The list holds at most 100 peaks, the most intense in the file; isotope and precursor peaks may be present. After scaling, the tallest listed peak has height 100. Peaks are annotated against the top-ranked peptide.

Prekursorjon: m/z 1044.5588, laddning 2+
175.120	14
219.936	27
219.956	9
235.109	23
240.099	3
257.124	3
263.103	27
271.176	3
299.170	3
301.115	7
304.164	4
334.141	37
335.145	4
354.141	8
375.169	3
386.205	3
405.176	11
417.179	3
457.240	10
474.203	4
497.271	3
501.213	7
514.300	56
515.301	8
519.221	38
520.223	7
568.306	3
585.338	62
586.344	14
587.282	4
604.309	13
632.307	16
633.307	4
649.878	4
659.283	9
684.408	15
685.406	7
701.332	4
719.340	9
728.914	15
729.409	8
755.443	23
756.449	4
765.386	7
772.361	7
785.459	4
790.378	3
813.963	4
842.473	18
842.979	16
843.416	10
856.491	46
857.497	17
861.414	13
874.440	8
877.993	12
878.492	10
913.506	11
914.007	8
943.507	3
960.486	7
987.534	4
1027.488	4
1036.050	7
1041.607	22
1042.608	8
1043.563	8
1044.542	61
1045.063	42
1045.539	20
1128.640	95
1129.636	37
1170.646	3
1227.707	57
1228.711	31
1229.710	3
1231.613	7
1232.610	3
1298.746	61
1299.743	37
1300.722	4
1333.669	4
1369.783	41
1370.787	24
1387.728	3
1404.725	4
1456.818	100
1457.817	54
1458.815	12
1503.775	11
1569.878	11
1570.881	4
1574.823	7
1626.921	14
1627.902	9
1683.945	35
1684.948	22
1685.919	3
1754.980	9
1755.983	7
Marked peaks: 175.120 (y1), 304.164 (y2), 514.300 (y4), 585.338 (y5), 684.408 (y6), 755.443 (y7), 856.491 (y8), 1041.607 (y9), 1128.640 (y10), 1227.707 (y11), 1298.746 (y12), 649.878 (y12++), 1369.783 (y13), 1456.818 (y14), 728.914 (y14++), 785.459 (y15++), 1626.921 (y16), 813.963 (y16++), 1683.945 (y17), 842.473 (y17++), 1754.980 (y18), 877.993 (y18++), 913.506 (y19++), 263.103 (b2), 334.141 (b3), 405.176 (b4), 519.221 (b6), 632.307 (b7), 719.340 (b8), 790.378 (b9), 861.414 (b10), 960.486 (b11), 1333.669 (b14), 1404.725 (b15), 1503.775 (b16), 1574.823 (b17), 497.271 (y4-NH3), 568.306 (y5-NH3), 501.213 (b6-H2O), 701.332 (b8-H2O), 772.361 (b9-H2O), 235.109 (a2), 604.309 (a7), 1036.050 (parent-NH3++), 257.124 (AAGG internal), 299.170 (AGGI internal), 335.145 (b3 13C), 515.301 (y4 13C), 520.223 (b6 13C), 586.344 (y5 13C), 633.307 (b7 13C), 685.406 (y6 13C), 729.409 (y14++ 13C), 756.449 (y7 13C), 842.979 (y17++ 13C), 857.497 (y8 13C), 878.492 (y18++ 13C), 914.007 (y19++ 13C), 1042.608 (y9 13C), 1129.636 (y10 13C), 1228.711 (y11 13C), 1229.710 (y11 13C2), 1299.743 (y12 13C), 1370.787 (y13 13C), 1457.817 (y14 13C), 1458.815 (y14 13C2), 1684.948 (y17 13C), 1755.983 (y18 13C)
Leading candidate: DFAAGGISAAVSK[+57.0215]TAVAPIER, 90%
Modifications: carbamidomethylation on K13
Calculated monoisotopic mass: 2087.1011 Da
Mass error: +0.9 ppm
Matched intensity: 81%
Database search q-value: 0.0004
From protein: ADP,ATP carrier protein (sesB, Q26365)
Observed mass: 2087.103 Da

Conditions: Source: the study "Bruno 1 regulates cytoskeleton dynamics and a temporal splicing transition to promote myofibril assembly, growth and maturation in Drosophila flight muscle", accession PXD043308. Taxon: Drosophila melanogaster. Sample conditions: material: flight muscle. Proteins were proteolysed with trypsin. MS instrument: Q Exactive HF | fragmentation: HCD.